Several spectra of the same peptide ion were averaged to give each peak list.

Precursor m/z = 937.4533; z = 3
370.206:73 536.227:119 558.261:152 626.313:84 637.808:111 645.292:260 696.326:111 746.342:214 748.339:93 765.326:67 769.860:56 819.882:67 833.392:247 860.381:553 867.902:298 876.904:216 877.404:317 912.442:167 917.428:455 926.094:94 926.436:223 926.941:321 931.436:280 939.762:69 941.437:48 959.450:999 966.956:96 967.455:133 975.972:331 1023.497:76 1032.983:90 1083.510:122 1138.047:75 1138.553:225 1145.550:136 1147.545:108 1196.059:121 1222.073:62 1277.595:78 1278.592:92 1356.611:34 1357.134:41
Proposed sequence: VGTYDTQLVEHFFQSVVNTSGMTLH
Confidence: high, 99%
Calculated mass: 2809.3381 Da
Peaks accounted for: y9 (959.450) | y8 (860.381) | y16 2+ (917.428) | b17 2+ (975.972) | b16 2+ isotope (926.941) | b15 2+ isotope (877.404) | b15-H2O 2+ (867.902) | parent-H2O 3+ (931.436) | y6 (645.292) | b14 2+ (833.392) | b16 2+ (926.436) | b15 2+ (876.904) | y7 (746.342) | y5 (558.261) | y11 (1145.550) | b17-NH3 2+ (967.455) | b19 2+ (1083.510) | b5 (536.227) | y17 2+ (966.956) | b18 2+ (1032.983) | y18 2+ (1023.497) | y20 2+ (1138.047) | y3 (370.206) | b7 (765.326) | y9-H2O (941.437)

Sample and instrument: Origin (species): Zea mays. Fragmentation method: CID.